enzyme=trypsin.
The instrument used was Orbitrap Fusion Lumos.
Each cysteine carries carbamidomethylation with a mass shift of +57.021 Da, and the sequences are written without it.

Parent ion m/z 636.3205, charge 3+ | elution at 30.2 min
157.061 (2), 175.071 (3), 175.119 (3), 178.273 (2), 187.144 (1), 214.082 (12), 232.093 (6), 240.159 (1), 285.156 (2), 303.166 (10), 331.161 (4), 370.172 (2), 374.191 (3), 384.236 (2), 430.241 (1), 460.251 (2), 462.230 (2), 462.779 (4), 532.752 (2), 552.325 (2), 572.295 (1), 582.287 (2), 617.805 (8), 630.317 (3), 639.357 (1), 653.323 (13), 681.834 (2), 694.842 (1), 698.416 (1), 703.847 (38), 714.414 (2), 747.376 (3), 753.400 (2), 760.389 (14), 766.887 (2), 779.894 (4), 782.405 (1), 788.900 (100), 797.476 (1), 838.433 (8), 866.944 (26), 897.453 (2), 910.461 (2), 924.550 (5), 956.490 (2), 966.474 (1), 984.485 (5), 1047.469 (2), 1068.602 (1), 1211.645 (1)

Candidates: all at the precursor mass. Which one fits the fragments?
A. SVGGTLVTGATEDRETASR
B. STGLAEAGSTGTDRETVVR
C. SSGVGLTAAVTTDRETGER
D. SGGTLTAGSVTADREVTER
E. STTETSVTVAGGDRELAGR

C, namely SSGVGLTAAVTTDRETGER.

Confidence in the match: 99%
Peak labels:
b2-H2O 157.06
b2 175.07
y1 175.12
b3-H2O 214.08
b3 232.09
a4 303.17
b4 331.16
b5-H2O 370.17
y6 2+ 374.19
y4 462.23
y9 2+ 532.75
y10 2+ 582.29
y11 2+ 617.81
parent-H2O 3+ 630.32
y12 2+ 653.32
y13-H2O 2+ 694.84
y13 2+ 703.85
y6 747.38
y14 2+ 760.39
y15-H2O 2+ 779.89
y15 2+ 788.90
y16 2+ 838.43
y17 2+ 866.94
y18 2+ 910.46
y9-NH3 1047.47